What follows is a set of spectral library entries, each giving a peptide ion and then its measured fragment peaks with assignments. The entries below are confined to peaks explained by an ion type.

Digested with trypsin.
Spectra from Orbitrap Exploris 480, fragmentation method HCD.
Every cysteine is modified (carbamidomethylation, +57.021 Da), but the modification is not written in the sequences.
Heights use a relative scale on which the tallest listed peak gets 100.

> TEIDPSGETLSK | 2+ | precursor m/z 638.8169
  pico m/z 147.113, int. 3 "y1"
  pico m/z 185.092, int. 11 "int PS"
  pico m/z 201.124, int. 4 "int LS"
  pico m/z 203.103, int. 74 "a2"
  pico m/z 213.088, int. 3 "b2-H2O"
  pico m/z 215.140, int. 3 "int TL"
  pico m/z 229.119, int. 5 "int ID"
  pico m/z 231.097, int. 100 "b2"
  pico m/z 234.145, int. 6 "y2"
  pico m/z 326.173, int. 3 "b3-H2O"
  pico m/z 344.181, int. 5 "b3"
  pico m/z 347.231, int. 3 "y3"
  pico m/z 371.155, int. 7 "int PSGE"
  pico m/z 409.716, int. 24 "y8²⁺"
  pico m/z 448.276, int. 9 "y4"
  pico m/z 459.211, int. 6 "b4"
  pico m/z 467.230, int. 3 "y9²⁺"
  pico m/z 472.203, int. 4 "int PSGET"
  pico m/z 585.289, int. 6 "int PSGETL"
  pico m/z 634.342, int. 8 "y6"
  pico m/z 672.323, int. 3 "a7"
  pico m/z 682.308, int. 3 "b7-H2O"
  pico m/z 700.315, int. 4 "b7"
  pico m/z 721.373, int. 11 "y7"
  pico m/z 800.410, int. 8 "y8-H2O"
  pico m/z 818.425, int. 91 "y8"
  pico m/z 915.442, int. 2 "y9-H2O"
  pico m/z 933.452, int. 34 "y9"
  pico m/z 1046.536, int. 25 "y10"
Posterior probability: 99%